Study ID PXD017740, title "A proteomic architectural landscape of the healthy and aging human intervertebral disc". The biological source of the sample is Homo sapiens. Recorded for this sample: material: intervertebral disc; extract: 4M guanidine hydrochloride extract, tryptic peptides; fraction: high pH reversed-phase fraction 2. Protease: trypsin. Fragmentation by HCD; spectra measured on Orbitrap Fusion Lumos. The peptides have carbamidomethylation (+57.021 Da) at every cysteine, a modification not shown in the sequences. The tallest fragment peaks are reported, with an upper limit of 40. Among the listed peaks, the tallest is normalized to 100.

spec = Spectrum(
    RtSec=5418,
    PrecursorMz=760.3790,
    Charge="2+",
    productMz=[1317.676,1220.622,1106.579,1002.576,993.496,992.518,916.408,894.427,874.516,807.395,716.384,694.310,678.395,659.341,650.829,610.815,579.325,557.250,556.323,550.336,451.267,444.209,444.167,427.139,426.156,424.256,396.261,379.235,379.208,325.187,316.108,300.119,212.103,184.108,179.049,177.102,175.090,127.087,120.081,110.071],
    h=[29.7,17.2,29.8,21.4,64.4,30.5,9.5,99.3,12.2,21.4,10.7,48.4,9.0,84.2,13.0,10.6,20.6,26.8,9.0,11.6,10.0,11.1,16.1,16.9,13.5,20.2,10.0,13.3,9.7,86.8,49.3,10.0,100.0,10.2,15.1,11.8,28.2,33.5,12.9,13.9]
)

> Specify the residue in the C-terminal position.
C, cysteine.

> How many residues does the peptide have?
Peptide length = 13 residues.

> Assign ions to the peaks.
179.049 y1 +C; 316.108 y2 +H; 444.167 y3 +Q; 557.250 y4 +L; 694.310 y5 +H; 807.395 y6 +L; 894.427 y7 +S; 993.496 y8 +V; 1106.579 y9 +L; 1220.622 y10 +N; 610.815 y10++; 1317.676 y11 +P; 659.341 y11++; 426.156 y3-H2O; 427.139 y3-NH3; 650.829 y11-NH3++; 175.090 a2; 184.108 internal PN-CO; 212.103 internal PN; 325.187 internal PNL; 379.208 internal HLQ; 424.256 internal PNLV; 451.267 internal SLHL; 110.071 Imm-H

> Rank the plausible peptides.
AMPNLVSLHLQHC (confident)